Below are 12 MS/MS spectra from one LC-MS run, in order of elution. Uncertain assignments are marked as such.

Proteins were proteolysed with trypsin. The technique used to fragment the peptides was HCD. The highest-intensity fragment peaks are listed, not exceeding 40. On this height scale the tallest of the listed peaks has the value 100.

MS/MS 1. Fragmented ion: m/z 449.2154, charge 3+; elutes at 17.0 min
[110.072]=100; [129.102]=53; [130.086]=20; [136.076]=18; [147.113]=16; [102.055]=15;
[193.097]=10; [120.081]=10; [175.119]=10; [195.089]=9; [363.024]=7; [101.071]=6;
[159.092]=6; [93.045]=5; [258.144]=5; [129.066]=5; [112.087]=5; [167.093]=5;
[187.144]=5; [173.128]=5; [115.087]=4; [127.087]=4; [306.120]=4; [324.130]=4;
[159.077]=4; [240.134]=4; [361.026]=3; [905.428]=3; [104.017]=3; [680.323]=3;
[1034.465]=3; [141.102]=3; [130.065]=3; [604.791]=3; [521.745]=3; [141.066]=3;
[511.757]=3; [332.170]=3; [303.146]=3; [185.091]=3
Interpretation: HGEWRPSYE[Carbamidomethyl]K
Confidence in the match: tentative, 40%
Next best: another sequence or form - tentative, 60%
Fragment matches:
102.06  imm(E)
110.07  imm(H)
112.09  imm(R-NH3)
129.10  y1-H2O
130.09  y1-NH3
136.08  imm(Y)
147.11  y1
159.09  imm(W)
167.09  y2^2
185.09  int(PS)
195.09  b2
306.12  b3-H2O
324.13  b3
511.76  y7^2
604.79  y9^2
680.32  y5

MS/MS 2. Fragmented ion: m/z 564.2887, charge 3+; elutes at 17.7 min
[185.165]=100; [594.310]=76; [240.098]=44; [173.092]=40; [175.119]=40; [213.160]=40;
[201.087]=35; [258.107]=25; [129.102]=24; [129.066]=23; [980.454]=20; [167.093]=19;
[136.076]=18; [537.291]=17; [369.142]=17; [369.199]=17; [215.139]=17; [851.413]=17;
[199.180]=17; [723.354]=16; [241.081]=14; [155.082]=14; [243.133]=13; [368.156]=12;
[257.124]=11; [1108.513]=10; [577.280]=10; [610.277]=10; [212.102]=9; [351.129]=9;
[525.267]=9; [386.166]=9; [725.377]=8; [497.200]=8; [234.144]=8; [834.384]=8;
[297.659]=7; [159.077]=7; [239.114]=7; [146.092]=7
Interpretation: VLLEQQEQEPQH[Carbamidomethyl]R
Confidence in the match: fairly confident, 90%
Fragment matches:
175.12  y1
185.17  a2
213.16  b2
215.14  int(LE-CO)
240.10  int(EQ-H2O)
243.13  int(LE)
257.12  int(QQ)
258.11  int(EQ)
297.66  y4^2
368.16  int(EQQ-H2O)
369.20  y2
386.17  int(EQQ)
577.28  y4-NH3
594.31  y4
610.28  y9-NH3^2
723.35  y5
834.38  y6-NH3
851.41  y6
980.45  y7
1108.51  y8

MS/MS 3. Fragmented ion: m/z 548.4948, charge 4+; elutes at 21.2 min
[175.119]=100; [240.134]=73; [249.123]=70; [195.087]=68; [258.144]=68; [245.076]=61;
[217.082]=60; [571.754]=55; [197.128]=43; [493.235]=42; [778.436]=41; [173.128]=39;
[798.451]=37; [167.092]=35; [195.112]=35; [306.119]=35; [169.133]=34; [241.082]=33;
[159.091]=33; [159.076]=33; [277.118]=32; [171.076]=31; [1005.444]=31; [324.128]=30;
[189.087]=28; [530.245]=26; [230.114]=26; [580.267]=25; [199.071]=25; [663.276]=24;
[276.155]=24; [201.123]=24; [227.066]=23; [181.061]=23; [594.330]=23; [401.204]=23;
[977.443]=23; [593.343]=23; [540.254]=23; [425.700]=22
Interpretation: HGEWRPSYEKEEDEE[Methyl]EK
Confidence in the match: doubtful, 35%
Next best: HGEWRPSYEKEEDE[Methyl]EEK - doubtful, 5%; another sequence or form - tentative, 60%
Same sequence; the site is what is uncertain.
Fragment matches (top candidate):
159.09  imm(W)
167.09  a2
195.09  b2
258.14  y2-H2O
276.16  y2
306.12  b3-H2O
324.13  b3
401.20  y3-H2O
425.70  b7^2
530.25  y4-H2O
571.75  b9^2
663.28  y5

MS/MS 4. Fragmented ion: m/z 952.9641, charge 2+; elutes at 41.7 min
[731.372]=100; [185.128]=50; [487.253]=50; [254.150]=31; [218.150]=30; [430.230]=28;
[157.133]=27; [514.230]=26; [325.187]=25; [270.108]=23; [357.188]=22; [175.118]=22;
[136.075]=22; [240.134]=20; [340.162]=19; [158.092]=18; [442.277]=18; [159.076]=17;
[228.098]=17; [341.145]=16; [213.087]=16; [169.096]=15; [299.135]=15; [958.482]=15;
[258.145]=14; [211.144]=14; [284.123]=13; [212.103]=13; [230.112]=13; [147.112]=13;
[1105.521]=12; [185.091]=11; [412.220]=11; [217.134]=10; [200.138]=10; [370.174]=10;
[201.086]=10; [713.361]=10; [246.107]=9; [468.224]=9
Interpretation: LAVSASAAETSADPFGPDAK
Confidence in the match: fairly confident, 90%
Fragment matches:
147.11  y1
157.13  a2
185.13  b2
200.14  y2-H2O
212.10  int(ASA-H2O)
218.15  y2
228.10  int(SAS-H2O)
230.11  int(ASA)
240.13  int(AVS-H2O)
246.11  int(SAS)
258.15  int(AVS)
270.11  int(GPD)
284.12  int(ADP)
341.15  int(GPDA)
412.22  y4-H2O
430.23  y4
487.25  y5
514.23  int(PFGPD)
713.36  y7-H2O
731.37  y7
1105.52  y11

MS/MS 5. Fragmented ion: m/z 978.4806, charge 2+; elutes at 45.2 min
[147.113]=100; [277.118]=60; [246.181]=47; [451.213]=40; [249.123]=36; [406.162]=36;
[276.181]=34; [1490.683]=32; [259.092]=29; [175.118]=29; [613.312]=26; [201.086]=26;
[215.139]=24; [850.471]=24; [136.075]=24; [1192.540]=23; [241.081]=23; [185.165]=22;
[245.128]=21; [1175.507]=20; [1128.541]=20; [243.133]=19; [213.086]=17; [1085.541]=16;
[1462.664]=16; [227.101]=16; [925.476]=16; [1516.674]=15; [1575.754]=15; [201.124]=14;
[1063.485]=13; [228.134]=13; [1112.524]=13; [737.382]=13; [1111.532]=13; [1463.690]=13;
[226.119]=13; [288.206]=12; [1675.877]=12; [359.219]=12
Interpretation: RFM[Oxidation]PEK[Carbamyl]GSAEFEELVK
Confidence in the match: doubtful, 35%
Next best: another sequence or form - leaning, 65%
Fragment matches:
147.11  y1
246.18  y2
276.18  a2
406.16  int(EFE)
451.21  b3
613.31  b5-CH4SO
1128.54  b10-CH4SO
1175.51  b10-NH3
1192.54  b10

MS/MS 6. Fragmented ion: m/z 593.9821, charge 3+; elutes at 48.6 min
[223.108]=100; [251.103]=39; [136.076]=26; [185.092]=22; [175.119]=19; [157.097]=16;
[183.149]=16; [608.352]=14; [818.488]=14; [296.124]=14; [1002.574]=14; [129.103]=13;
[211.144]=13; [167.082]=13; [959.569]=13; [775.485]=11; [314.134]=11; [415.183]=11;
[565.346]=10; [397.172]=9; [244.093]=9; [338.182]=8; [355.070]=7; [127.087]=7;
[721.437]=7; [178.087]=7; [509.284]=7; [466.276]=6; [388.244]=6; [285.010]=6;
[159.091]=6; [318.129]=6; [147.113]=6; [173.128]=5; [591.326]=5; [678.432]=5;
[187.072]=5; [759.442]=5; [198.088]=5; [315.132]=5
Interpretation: SYLPSETPSPLVK[Carbamyl]YR
Confidence in the match: fairly confident, 90%
Fragment matches:
136.08  imm(Y)
157.10  int(PS-CO)
167.08  int(PS-H2O)
175.12  y1
183.15  int(LP-CO)
185.09  int(PS)
211.14  int(LP)
223.11  a2
251.10  b2
296.12  int(PSE-H2O)
314.13  int(PSE)
318.13  int(SET)
338.18  y2
415.18  int(PSET)
509.28  y3
591.33  y4-NH3
608.35  y4
721.44  y5
818.49  y6
1002.57  y8

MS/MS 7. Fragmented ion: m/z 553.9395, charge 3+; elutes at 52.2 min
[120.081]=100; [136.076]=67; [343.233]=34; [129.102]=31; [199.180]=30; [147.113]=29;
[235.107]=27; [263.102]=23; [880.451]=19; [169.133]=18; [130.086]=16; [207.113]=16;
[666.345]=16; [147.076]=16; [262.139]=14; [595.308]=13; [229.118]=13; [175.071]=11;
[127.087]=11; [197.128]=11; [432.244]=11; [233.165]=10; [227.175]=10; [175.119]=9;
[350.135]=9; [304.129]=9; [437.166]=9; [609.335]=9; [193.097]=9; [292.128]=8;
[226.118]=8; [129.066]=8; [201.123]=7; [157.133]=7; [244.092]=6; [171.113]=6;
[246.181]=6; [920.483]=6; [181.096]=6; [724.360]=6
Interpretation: SSFDFIDGYNK[Carbamyl]PVK
Confidence in the match: doubtful, 35%
Next best: another sequence or form - leaning, 65%
Fragment matches:
120.08  imm(F)
129.10  y1-H2O
130.09  y1-NH3
136.08  imm(Y)
147.08  a2
147.11  y1
169.13  int(PV-CO)
175.07  b2
197.13  int(PV)
201.12  int(ID-CO)
207.11  int(SF-CO)
229.12  int(ID)
235.11  int(SF)
246.18  y2
263.10  int(FD)
304.13  b3-H2O
343.23  y3
350.14  int(SFD)
437.17  b4

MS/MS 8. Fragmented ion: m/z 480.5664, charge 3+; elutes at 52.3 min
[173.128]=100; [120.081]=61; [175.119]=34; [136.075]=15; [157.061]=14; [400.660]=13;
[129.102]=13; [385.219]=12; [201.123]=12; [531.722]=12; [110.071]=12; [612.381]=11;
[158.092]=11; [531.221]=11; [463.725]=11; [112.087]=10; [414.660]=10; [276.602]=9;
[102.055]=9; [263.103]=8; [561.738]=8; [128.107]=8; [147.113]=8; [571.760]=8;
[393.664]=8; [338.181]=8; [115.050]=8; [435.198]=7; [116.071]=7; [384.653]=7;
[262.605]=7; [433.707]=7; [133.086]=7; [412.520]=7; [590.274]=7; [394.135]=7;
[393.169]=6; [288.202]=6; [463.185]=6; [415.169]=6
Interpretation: SLPSEFEPINLR, carrying a calcium ion in place of two protons (+37.947 Da) at an undetermined site
Confidence in the match: fairly confident, 90%
Fragment matches:
102.06  imm(E)
112.09  imm(R-NH3)
120.08  imm(F)
158.09  y1-NH3
173.13  a2
175.12  y1
201.12  b2
288.20  y2
385.22  y3-NH3
463.73  y7^2
571.76  y9^2
612.38  y5

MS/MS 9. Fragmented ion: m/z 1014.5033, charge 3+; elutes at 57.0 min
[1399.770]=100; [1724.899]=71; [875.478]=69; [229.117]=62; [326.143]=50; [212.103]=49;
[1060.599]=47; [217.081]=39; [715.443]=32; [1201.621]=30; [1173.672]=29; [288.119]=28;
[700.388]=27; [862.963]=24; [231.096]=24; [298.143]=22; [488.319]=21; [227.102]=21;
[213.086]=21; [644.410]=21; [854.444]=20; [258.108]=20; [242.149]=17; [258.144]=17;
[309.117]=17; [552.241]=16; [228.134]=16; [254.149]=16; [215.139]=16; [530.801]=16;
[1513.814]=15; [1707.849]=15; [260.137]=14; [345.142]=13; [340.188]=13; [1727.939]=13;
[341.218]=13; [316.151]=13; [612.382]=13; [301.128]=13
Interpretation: VESEAGLTETWNPNNPELK[Carbamidomethyl]C[Carbamidomethyl]AGVSLIR
Confidence in the match: tentative, 40%
Next best: another sequence or form - tentative, 60%
Fragment matches:
212.10  int(NP)
213.09  int(TE-H2O)
215.14  int(LT)
217.08  int(ES)
227.10  int(PE)
228.13  int(AGV)
229.12  b2
231.10  int(TE)
242.15  int(AGL)
258.11  int(EAG)
288.12  int(SEA)
298.14  b3-H2O
301.13  int(WN)
316.15  b3
340.19  int(PEL)
345.14  int(SEAG)
488.32  y4
530.80  y9^2
552.24  int(PNNPE)
644.41  y6
700.39  y12^2
715.44  y7
854.44  y15-NH3^2
862.96  y15^2
875.48  y8
1060.60  y9
1173.67  y10
1399.77  y12
1513.81  y13
1724.90  y15

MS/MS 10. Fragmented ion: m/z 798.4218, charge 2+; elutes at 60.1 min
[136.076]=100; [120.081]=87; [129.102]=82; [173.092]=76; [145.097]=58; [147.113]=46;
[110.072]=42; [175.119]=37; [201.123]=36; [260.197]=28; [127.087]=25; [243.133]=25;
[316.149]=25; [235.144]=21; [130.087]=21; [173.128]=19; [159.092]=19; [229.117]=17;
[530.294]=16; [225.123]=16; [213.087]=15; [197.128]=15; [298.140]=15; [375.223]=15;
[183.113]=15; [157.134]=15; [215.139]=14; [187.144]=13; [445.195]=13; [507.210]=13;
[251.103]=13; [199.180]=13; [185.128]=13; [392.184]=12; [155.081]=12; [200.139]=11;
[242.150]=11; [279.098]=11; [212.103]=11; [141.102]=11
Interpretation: TAISDIEVDYIDIK at M+1
Confidence in the match: doubtful, 35%
Next best: another sequence or form - leaning, 65%
Fragment matches:
129.10  y1-H2O
130.09  y1-NH3
136.08  imm(Y)
145.10  a2
147.11  y1
155.08  b2-H2O
173.09  b2
260.20  y2
298.14  int(ISD-H2O)
316.15  int(ISD)
375.22  y3
392.18  int(DYI)
445.20  int(SDIE)
507.21  int(EVDY)

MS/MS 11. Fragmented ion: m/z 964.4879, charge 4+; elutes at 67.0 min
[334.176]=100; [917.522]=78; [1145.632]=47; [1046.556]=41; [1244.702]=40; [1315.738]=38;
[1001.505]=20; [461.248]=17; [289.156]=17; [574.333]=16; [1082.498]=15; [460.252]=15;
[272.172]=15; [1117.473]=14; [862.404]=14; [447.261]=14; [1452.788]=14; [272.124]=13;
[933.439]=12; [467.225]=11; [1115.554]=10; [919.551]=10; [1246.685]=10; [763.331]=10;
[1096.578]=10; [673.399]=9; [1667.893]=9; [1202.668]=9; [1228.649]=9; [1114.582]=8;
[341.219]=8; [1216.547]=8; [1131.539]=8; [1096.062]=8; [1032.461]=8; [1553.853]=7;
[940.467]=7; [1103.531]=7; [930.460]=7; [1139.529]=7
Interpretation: AYVIVNDSC[Carbamidomethyl]YHQLVSHWLNTHAVVEPFVIATNR at M+2
Confidence in the match: leaning, 75%
Next best: AYVIVN[Deamidated]DSC[Carbamidomethyl]YHQLVSHWLNTHAVVEPFVIATNR at M+1 - doubtful, 10%; another sequence or form - doubtful, 15%
Deamidation and a 13C precursor both add about 1 Da.
Fragment matches (top candidate):
334.18  b3
341.22  int(QLV)
447.26  b4
461.25  y4
574.33  y5
673.40  y6
917.52  y8
1046.56  y9
1145.63  y10
1244.70  y11
1315.74  y12
1452.79  y13
1553.85  y14
1667.89  y15

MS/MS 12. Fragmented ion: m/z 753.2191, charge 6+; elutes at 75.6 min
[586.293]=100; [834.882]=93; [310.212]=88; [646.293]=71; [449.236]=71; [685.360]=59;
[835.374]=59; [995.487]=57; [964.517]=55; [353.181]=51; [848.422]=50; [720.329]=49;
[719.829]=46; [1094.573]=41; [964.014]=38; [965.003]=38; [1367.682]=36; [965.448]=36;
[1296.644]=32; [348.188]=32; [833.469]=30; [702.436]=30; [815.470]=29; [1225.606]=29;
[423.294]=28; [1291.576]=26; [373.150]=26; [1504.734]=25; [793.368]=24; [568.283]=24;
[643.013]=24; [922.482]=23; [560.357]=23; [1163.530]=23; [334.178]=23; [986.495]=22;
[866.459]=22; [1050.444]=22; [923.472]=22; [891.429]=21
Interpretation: DGQNTPHYHLQFFTLEPNSVFLPVLLHAAMVFYVHTGSGK at M+2
Confidence in the match: fairly confident, 85%
Next best: another sequence or form - doubtful, 15%
Fragment matches:
310.21  int(LPV)
334.18  y7-H2O^2
348.19  y4
423.29  int(LPVL)
449.24  y5
560.36  int(PVLLH)
568.28  y6-H2O
586.29  y6
643.01  y18^3
646.29  b11^2
685.36  y7
719.83  b12^2
720.33  b12^2 13C
793.37  b13^2
834.88  b14-H2O^2
835.37  b14-NH3^2
848.42  y8
891.43  b15-H2O^2
964.01  y18^2
964.52  y18^2 13C
995.49  y9
1050.44  b9
1094.57  y10
1163.53  b10
1225.61  y11
1291.58  b11
1296.64  y12
1367.68  y13
1504.73  y14